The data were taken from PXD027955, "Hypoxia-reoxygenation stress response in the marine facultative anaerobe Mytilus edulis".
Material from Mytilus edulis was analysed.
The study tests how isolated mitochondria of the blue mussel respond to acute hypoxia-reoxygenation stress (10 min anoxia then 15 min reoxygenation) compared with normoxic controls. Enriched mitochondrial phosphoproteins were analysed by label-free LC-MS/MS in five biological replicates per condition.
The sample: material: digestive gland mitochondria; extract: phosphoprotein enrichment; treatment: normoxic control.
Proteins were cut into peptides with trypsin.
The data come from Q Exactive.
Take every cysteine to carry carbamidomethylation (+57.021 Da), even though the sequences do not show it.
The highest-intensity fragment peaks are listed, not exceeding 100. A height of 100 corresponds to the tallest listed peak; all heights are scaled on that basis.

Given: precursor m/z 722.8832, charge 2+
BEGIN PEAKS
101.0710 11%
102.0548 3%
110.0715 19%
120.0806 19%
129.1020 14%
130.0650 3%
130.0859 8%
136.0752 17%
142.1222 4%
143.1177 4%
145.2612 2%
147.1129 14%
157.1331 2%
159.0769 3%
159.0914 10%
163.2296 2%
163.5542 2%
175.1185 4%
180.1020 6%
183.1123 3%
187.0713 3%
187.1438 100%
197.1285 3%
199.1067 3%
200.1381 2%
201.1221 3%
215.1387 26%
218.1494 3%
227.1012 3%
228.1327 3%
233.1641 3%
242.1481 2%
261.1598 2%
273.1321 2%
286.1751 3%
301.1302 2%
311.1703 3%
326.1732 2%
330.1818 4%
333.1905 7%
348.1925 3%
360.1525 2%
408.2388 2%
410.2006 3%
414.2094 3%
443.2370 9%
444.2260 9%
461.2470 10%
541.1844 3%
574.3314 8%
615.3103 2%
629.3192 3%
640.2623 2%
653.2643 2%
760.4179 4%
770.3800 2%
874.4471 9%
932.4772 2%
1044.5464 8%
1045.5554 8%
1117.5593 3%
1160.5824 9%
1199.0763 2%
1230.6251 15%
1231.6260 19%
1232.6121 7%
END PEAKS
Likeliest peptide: TIADGINWLQWK [very strong]
PTMs: none | Monoisotopic mass: 1443.7510 Da | Explained intensity: 66% | Backbone bonds with an ion: 9 of 11 | Source protein: Fibrinogen C-terminal domain-containing protein (MEDL_59367, A0A8S3UTU1) | Observed mass: 1443.752 Da | Order taken from the database: T1-I2, G5-I6
Peak labels:
y1 147.1129
y2 333.1905
y3 461.2470
y4 574.3314
y5 760.4179
y6 874.4471
y8 1044.5464
y10 1230.6251
b2 215.1387
b3 286.1751
y1-H2O 129.1020
y1-NH3 130.0859
y3-H2O 443.2370
y3-NH3 444.2260
b2-H2O 197.1285
a2 187.1438
AD-CO internal 159.0769
AD internal 187.0713
IN-CO internal 200.1381
IN internal 228.1327
LQ internal 242.1481
NW-CO internal 273.1321
NW internal 301.1302
INW internal 414.2094
imm Q 101.0710
imm W 159.0914
y8 iso1 1045.5554
y10 iso1 1231.6260